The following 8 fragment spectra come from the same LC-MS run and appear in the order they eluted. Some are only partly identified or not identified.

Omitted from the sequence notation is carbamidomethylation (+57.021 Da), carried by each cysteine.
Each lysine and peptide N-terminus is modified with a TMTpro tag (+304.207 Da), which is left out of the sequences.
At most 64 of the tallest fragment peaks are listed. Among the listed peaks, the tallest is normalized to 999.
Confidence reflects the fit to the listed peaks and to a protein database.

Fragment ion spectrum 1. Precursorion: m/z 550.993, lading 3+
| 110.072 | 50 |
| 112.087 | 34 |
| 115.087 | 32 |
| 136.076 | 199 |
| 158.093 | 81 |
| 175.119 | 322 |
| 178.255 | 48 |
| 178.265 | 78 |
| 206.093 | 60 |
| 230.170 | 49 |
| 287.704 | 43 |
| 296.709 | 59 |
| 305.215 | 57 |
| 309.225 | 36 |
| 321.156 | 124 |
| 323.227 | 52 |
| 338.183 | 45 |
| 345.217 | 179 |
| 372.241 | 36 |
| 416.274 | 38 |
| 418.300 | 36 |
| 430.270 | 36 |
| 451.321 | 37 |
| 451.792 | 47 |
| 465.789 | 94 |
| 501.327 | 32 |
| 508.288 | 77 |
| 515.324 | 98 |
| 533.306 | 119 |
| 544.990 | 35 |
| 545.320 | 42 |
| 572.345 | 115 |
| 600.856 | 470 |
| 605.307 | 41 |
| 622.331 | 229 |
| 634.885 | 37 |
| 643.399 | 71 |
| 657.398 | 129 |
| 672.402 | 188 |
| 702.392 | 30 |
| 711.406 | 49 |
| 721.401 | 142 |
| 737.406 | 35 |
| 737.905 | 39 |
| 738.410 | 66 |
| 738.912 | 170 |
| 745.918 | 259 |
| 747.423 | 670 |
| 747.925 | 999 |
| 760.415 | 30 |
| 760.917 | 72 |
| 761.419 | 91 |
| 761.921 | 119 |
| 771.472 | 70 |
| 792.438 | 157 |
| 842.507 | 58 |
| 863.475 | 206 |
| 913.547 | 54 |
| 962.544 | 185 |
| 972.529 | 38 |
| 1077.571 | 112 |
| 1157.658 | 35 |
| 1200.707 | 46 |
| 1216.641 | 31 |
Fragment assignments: 600.86 is b9^2+ | 175.12 is y1 | 622.33 is y5 | 863.48 is y8 | 136.08 is imm(Y) | 672.40 is b3-NH3 | 962.54 is y9 | 345.22 is b3^2+ | 792.44 is y7 | 721.40 is y6 | 657.40 is b10^2+ | 321.16 is y2-NH3 | 572.35 is b8^2+ | 1077.57 is y10 | 515.32 is b7^2+ | 465.79 is b6^2+ | 158.09 is y1-NH3 | 508.29 is y4 | 771.47 is b4-NH3 | 842.51 is b5-NH3 | 305.22 is intact tag | 913.55 is b6-NH3 | 1200.71 is b9 | 338.18 is y2 | 287.70 is b2^2+ | 545.32 is p-NH3^3+ | 605.31 is y5-NH3 | 418.30 is b1 | 430.27 is b5^2+ | 544.99 is p-H2O^3+ | 112.09 is imm(R-NH3) | 1216.64 is y11-NH3
Interpretation: LRDVAAVNGLYR [confident, 99%]

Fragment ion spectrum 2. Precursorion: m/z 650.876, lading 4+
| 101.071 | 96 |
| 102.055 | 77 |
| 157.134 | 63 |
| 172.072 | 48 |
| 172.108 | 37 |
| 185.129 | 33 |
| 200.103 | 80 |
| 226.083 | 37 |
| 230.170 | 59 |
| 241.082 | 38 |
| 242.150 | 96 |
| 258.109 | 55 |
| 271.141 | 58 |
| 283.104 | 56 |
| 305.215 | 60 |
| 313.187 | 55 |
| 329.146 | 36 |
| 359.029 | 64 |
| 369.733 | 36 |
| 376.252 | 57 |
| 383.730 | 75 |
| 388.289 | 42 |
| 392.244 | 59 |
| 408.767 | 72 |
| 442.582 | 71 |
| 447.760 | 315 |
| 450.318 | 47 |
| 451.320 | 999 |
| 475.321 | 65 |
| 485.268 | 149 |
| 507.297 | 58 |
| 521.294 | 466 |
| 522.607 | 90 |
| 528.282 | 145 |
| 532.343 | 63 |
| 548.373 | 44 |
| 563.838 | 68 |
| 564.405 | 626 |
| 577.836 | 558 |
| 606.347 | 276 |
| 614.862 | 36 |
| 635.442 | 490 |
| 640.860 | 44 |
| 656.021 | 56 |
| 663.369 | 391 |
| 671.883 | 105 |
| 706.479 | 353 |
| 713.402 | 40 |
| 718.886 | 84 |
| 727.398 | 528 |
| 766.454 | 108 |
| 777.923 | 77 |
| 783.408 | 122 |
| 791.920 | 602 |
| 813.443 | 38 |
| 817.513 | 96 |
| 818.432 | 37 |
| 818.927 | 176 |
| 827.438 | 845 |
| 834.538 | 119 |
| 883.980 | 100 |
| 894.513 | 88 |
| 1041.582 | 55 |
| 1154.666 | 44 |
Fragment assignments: 451.32 is y1 | 827.44 is b13^2+ | 564.41 is y2 | 791.92 is b12^2+ | 577.84 is b8^2+ | 727.40 is b11^2+ | 635.44 is y3 | 521.29 is b7^2+ | 663.37 is b10^2+ | 706.48 is y4 | 447.76 is b6^2+ | 606.35 is b9^2+ | 818.93 is b13-NH3^2+ | 783.41 is b12-NH3^2+ | 834.54 is y5 | 766.45 is b5 | 883.98 is b14^2+ | 242.15 is int(IQ) | 101.07 is imm(Q) | 817.51 is y5-NH3 | 894.51 is b6 | 718.89 is b11-NH3^2+ | 200.10 is int(QA) | 102.06 is imm(E) | 383.73 is b5^2+ | 475.32 is b2 | 157.13 is int(AI-CO) | 532.34 is b3 | 305.22 is intact tag | 271.14 is int(QAA) | 376.25 is b1 | 313.19 is int(AIQ) | 258.11 is int(QE) | 1041.58 is b7 | 172.07 is int(GN) | 1154.67 is b8 | 172.11 is int(QA-CO) | 818.43 is b13-H2O^2+ | 329.15 is int(QEA) | 185.13 is int(AI)
Interpretation: AVGPHQFLGNQEAIQAAIK [confident, 99%]

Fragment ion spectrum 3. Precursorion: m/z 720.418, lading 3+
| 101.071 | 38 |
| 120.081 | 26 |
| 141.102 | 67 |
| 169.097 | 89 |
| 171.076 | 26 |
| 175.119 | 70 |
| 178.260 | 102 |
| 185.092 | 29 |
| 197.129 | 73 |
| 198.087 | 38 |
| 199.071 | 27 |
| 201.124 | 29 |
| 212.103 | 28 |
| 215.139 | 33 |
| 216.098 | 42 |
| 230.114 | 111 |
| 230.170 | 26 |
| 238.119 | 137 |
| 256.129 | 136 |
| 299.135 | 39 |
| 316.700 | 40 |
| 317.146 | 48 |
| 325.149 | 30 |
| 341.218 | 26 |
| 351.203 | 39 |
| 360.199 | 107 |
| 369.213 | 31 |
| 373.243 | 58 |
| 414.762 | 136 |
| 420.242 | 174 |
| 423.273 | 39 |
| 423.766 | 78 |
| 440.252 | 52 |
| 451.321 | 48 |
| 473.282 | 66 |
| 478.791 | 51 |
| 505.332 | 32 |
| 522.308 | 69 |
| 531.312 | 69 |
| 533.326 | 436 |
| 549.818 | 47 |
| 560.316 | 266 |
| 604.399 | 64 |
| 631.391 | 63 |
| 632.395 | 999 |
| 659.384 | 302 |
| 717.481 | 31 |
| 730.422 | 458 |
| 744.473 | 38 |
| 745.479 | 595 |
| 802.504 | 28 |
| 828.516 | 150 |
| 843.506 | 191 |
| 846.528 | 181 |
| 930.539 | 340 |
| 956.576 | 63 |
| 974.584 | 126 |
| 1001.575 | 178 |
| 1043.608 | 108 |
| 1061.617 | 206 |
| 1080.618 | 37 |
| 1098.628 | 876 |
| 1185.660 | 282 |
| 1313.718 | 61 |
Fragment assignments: 632.40 is b3 | 1098.63 is y11 | 745.48 is b4 | 730.42 is y7 | 533.33 is b2 | 930.54 is y9 | 659.38 is y6 | 1185.66 is y12 | 560.32 is y5 | 1061.62 is b7 | 843.51 is y8 | 846.53 is b5 | 1001.58 is y10 | 420.24 is b1 | 828.52 is b5-H2O | 238.12 is int(SPA-H2O) | 256.13 is int(SPA) | 974.58 is b6 | 230.11 is int(TQ) | 1043.61 is b7-H2O | 360.20 is y3 | 169.10 is int(PA) | 197.13 is int(LT-H2O) | 175.12 is y1 | 141.10 is int(PA-CO) | 473.28 is y4 | 604.40 is a3 | 956.58 is b6-H2O | 1313.72 is y13 | 440.25 is int(PASLA) | 317.15 is int(TQS) | 549.82 is y11^2+ | 216.10 is int(QS) | 299.14 is int(TQS-H2O) | 198.09 is int(QS-H2O) | 101.07 is imm(Q) | 1080.62 is y11-H2O | 215.14 is int(LT) | 505.33 is a2 | 717.48 is a4 | 369.21 is int(PASL) | 185.09 is int(SP) | 201.12 is int(SL) | 212.10 is int(TQ-H2O)
Interpretation: DIVLTQSPASLAVSLGQR [confident, 99%]

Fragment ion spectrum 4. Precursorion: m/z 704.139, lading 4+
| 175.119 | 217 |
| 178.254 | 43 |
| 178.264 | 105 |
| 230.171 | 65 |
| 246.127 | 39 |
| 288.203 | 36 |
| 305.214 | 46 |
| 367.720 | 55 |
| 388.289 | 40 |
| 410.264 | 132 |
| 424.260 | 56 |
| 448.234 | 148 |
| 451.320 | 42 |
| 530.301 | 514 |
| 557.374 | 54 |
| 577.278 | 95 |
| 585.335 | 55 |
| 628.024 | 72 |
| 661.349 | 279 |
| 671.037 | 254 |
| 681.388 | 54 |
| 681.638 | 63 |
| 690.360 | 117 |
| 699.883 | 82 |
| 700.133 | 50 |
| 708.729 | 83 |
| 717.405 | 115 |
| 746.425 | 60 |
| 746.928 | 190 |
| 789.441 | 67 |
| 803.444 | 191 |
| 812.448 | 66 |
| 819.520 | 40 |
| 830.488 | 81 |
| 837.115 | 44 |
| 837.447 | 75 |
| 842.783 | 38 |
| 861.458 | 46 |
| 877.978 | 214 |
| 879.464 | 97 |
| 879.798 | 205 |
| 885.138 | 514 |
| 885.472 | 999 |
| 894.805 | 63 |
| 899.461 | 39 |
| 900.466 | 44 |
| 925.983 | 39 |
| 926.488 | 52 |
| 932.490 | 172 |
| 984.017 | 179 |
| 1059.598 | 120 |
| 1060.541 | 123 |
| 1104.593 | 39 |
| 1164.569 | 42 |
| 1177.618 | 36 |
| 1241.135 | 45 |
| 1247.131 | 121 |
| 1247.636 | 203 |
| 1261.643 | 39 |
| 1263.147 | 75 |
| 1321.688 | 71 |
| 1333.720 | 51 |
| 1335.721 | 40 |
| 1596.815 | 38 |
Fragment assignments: 530.30 is b6^2+ | 661.35 is b8^2+ | 671.04 is b11^3+ | 175.12 is y1 | 877.98 is y11^2+ | 803.44 is y6 | 746.93 is y9^2+ | 984.02 is y13^2+ | 932.49 is y7 | 448.23 is y3 | 1060.54 is y8 | 1059.60 is b6 | 690.36 is y5 | 717.41 is b3-NH3 | 577.28 is y4 | 708.73 is b12^3+ | 699.88 is p-NH3^4+ | 830.49 is b4-NH3 | 628.02 is b10^3+ | 1321.69 is b8 | 789.44 is b14^3+ | 746.43 is b13^3+ | 424.26 is b4^2+ | 585.34 is b9^3+ | 367.72 is b3^2+ | 557.37 is b2-NH3 | 926.49 is y12-H2O^2+ | 700.13 is p-NH3^4+ isotope | 305.21 is intact tag | 842.78 is b15^3+ | 288.20 is y2
Interpretation: RLCLPDFDKQELLECIR [confident, 99%]

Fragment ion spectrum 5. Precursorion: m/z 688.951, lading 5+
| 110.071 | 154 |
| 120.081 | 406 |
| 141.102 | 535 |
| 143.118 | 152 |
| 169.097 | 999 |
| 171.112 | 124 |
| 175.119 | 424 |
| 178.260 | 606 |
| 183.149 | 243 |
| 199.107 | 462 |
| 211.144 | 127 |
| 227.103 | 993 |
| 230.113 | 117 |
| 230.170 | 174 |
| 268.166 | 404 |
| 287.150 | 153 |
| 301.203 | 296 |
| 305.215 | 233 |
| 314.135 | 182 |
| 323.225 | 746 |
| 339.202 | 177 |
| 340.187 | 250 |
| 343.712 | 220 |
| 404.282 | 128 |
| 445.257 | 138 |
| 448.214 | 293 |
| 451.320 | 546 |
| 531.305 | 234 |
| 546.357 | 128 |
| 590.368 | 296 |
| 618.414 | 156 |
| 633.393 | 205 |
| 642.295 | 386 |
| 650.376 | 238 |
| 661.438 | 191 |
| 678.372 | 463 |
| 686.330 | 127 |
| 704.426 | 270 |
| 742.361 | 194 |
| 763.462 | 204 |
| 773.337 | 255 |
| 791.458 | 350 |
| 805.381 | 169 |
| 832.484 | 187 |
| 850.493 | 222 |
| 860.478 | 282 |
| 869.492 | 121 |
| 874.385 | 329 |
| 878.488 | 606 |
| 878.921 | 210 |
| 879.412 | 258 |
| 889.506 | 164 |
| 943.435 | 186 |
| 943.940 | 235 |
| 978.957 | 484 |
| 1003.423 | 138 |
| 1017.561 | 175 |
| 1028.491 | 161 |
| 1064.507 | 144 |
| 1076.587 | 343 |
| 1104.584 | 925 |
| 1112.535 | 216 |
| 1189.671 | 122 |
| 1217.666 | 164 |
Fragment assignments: 175.12 is y1 | 120.08 is imm(F) | 642.30 is y6 | 874.39 is y8 | 590.37 is b2-H2O | 448.21 is y4 | 773.34 is y7 | 305.22 is intact tag | 110.07 is imm(H) | 1003.42 is y9
Interpretation: FRLNFLSPELPAVAEFSTNETMGHSADR [tentative, 60%]

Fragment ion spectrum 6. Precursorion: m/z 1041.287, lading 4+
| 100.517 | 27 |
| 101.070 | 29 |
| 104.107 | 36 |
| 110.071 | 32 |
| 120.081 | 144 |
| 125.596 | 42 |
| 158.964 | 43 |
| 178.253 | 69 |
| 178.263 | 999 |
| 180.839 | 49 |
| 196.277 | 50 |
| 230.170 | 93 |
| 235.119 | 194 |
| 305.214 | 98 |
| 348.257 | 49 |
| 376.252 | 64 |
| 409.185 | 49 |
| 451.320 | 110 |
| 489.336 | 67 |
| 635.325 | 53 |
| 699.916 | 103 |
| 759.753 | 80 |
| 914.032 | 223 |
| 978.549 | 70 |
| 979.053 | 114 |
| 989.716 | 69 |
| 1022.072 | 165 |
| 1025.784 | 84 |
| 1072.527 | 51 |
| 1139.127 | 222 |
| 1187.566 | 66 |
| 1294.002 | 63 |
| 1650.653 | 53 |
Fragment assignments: 914.03 is y15^2+ | 1139.13 is y19^2+ | 1022.07 is y17^2+ | 120.08 is imm(F) | 979.05 is y16^2+ isotope | 451.32 is y1 | 699.92 is y11^2+ | 305.21 is intact tag | 759.75 is y19^3+ | 978.55 is y16^2+ | 489.34 is b2 | 1187.57 is b8 | 376.25 is b1 | 1072.53 is b7 | 348.26 is a1 | 110.07 is imm(H) | 101.07 is imm(Q)
Interpretation: ALSM(ox)FSDDFGSFM(ox)LPHSEPLAFPARPGGQGNIK [fairly confident, 90%]

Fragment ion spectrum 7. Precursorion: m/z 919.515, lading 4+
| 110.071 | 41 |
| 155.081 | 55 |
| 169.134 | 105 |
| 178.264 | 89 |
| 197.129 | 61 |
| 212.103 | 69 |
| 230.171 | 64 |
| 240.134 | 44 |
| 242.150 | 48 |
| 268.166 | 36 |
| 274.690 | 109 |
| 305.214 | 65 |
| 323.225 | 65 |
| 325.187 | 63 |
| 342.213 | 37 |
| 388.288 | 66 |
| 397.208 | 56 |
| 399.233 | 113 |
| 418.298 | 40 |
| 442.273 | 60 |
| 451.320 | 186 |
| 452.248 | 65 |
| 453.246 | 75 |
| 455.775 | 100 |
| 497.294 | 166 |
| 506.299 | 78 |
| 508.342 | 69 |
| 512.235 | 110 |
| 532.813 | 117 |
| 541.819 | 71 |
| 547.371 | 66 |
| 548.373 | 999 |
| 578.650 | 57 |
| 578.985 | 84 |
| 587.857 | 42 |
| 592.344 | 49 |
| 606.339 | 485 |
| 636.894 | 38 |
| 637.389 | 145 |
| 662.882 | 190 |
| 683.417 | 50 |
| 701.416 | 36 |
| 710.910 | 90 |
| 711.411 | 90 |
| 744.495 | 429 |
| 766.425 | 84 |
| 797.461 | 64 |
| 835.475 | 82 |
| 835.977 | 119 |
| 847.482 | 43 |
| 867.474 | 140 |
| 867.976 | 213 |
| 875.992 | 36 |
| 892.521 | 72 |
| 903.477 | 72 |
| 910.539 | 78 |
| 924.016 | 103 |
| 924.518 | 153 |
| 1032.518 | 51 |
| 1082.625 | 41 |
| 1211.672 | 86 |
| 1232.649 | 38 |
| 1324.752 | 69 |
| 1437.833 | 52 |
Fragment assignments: 548.37 is y2 | 606.34 is b9^2+ | 744.50 is y4 | 867.98 is b14-NH3^2+ isotope | 662.88 is b10^2+ | 451.32 is y1 | 497.29 is b7-H2O^2+ | 867.47 is b14-NH3^2+ | 532.81 is b8-H2O^2+ | 399.23 is b5^2+ | 274.69 is y2^2+ | 169.13 is int(PV-CO) | 455.78 is b6^2+ | 711.41 is b11-NH3^2+ isotope | 710.91 is b11-NH3^2+ | 1211.67 is b9 | 910.54 is b6 | 506.30 is b7^2+ | 453.25 is int(PNLQ) | 541.82 is b8^2+ | 212.10 is int(NP) | 1324.75 is b10 | 305.21 is intact tag | 797.46 is b5 | 325.19 is int(PNL) | 197.13 is int(PV) | 442.27 is b1 | 1437.83 is b11 | 683.42 is b4 | 242.15 is int(LQ) | 847.48 is b13^2+ | 110.07 is imm(H) | 1082.63 is b8 | 342.21 is b4^2+ | 875.99 is b14^2+
Interpretation: HGLANLTAELLQQGANPNLQTEEALPVPK [confident, 99%]

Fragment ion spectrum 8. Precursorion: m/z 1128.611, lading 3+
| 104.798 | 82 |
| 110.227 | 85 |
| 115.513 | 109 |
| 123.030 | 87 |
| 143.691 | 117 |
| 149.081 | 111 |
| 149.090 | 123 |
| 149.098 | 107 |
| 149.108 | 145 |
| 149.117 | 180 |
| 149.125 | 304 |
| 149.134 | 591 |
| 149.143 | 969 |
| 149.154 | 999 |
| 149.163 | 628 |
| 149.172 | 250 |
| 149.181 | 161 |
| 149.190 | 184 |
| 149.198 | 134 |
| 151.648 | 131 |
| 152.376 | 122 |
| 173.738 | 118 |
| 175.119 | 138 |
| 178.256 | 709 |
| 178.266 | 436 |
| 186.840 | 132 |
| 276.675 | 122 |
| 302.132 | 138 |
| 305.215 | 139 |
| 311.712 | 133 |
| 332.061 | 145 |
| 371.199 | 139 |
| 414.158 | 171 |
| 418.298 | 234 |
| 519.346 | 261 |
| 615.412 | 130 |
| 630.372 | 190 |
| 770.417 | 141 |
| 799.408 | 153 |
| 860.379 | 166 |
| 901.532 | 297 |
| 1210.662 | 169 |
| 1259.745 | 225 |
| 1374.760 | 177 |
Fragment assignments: 901.53 is b6 | 519.35 is b2 | 418.30 is b1 | 1259.75 is y9 | 630.37 is y9^2+ | 1374.76 is y10 | 770.42 is y7 | 305.22 is intact tag | 175.12 is y1
Interpretation: LTPIGDPTM(ox)VVEWLHDGKPLEAANR [fairly confident, 90%]

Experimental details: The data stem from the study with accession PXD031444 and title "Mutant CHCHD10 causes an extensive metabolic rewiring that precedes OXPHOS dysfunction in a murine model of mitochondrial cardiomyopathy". Species: Mus musculus. Recorded for this sample: material: heart. The protein sample was treated with trypsin for digestion. Which instrument and fragmentation? Orbitrap Fusion Lumos and HCD.